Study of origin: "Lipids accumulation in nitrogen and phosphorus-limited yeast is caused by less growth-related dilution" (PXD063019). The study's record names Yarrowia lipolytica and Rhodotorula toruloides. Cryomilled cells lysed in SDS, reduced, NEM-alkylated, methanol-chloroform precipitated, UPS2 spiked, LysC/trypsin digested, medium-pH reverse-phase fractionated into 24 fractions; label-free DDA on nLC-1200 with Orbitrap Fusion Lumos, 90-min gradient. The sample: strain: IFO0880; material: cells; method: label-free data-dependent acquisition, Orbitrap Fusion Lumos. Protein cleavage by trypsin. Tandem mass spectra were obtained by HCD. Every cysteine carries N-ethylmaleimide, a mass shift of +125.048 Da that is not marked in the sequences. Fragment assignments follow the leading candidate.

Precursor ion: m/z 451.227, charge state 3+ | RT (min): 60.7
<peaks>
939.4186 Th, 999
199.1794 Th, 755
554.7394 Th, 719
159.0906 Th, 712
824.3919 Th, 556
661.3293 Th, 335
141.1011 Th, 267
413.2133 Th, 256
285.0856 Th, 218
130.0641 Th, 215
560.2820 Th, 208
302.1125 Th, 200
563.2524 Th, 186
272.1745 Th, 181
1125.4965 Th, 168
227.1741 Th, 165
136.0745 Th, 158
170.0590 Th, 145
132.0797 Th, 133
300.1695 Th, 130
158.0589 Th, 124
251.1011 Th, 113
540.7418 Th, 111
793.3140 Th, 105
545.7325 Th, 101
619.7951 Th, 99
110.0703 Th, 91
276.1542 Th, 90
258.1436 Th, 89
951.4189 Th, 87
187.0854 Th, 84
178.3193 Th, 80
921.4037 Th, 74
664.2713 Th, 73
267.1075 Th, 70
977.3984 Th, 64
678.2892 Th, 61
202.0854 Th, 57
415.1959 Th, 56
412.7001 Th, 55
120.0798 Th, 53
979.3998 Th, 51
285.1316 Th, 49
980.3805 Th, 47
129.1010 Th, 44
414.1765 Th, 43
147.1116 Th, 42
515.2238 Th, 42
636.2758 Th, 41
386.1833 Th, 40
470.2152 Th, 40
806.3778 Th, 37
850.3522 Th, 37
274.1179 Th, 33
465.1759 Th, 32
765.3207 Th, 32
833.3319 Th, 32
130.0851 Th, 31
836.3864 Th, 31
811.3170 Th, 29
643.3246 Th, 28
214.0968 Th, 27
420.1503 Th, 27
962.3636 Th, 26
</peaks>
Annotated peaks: 110.07 imm(H), 120.08 imm(F), 129.10 y(1)-H2O, 130.09 y(1)-NH3, 136.07 imm(Y), 147.11 y(1), 159.09 imm(W), 199.18 a(2), 227.17 b(2), 258.14 y(2)-H2O, 267.11 internal-HE, 272.17 internal-LW-CO, 274.12 internal-WD-CO, 276.15 y(2), 285.13 internal-FH, 300.17 internal-LW, 302.11 internal-WD, 386.18 internal-TFH, 412.70 y(6) 2+, 413.21 y(3), 414.18 internal-FHE, 415.20 internal-LWD, 465.18 internal-WDY, 470.22 y(7) 2+, 515.22 internal-TFHE, 554.74 y(8)-NH3 2+, 560.28 y(4), 563.25 y(8) 2+, 619.80 y(9) 2+, 643.32 y(5)-H2O, 661.33 y(5), 806.38 y(6)-H2O, 824.39 y(6), 921.40 y(7)-H2O, 939.42 y(7), 1125.50 y(8)
Matches:
- ILWDYTFHEK - very strong, 99%
Elemental formula: C66H90N14O17; Share of listed intensity explained: 74%; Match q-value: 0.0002; Protein: Actin-related protein 2 (FGENESH: predicted gene_11.37, A0A0K3CMH8); Taxon: Rhodotorula toruloides; Order not fixed by the main ion series: none